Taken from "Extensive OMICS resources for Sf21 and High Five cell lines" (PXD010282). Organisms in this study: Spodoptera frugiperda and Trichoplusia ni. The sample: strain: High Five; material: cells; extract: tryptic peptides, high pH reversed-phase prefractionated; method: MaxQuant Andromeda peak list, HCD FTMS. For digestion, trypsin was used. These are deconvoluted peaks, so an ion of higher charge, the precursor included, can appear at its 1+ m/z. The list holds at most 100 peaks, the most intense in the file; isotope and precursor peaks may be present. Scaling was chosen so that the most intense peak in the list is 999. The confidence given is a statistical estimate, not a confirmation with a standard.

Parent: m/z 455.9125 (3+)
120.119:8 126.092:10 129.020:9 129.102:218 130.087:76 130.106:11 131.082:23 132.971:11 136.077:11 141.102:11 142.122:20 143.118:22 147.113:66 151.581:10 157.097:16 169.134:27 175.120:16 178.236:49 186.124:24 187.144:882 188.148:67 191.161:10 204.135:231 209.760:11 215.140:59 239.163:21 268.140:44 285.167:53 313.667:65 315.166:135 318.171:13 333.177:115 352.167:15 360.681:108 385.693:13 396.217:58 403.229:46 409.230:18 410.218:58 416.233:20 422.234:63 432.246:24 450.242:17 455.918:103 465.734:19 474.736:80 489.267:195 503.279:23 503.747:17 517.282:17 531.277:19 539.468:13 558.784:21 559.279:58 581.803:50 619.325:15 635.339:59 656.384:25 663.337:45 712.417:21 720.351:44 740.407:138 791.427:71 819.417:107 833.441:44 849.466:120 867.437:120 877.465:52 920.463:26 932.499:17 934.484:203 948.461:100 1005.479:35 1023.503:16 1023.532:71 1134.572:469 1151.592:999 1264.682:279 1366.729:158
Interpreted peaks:
y1 +K 147.113
y2 +G 204.135
y3 +E 333.177
y4 +V 432.246
y5 +G 489.267
y6^2 +H 313.667
y8^2 +SG 385.693
y9 +P 867.437
y10 +R 1023.532
y11 +Q 1151.592
y12 +I 1264.682
y12^3 422.234
b2 +TI 215.140
b7 740.407
b8 +H 877.465
b9 +G 934.484
b10^2 +V 517.282
b11^2 +E 581.803
y1-H2O 129.102
y1-NH3 130.087
y2-H2O 186.124
y3-H2O 315.166
y11-NH3 1134.572
a2 187.144
a8 849.466
precursor-NH3^3 450.242
internal GV 157.097
internal QR 285.167
y1-H2O iso1 130.106
a2 iso1 188.148
Interpretation: TIQRPSGHGVEGK 99%
Chemical formula: C57H96N20O19 | Calculated monoisotopic mass: 1364.7161 Da | Intensity explained: 73% | Backbone bonds with an ion: 11 of 12 | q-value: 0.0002 | Protein: Uncharacterized protein LOC113498436 isoform X1 (LOC113498436, A0A7E5W1Q2) | Protein's organism: Trichoplusia ni | Residues whose order the peaks leave open: S6-G7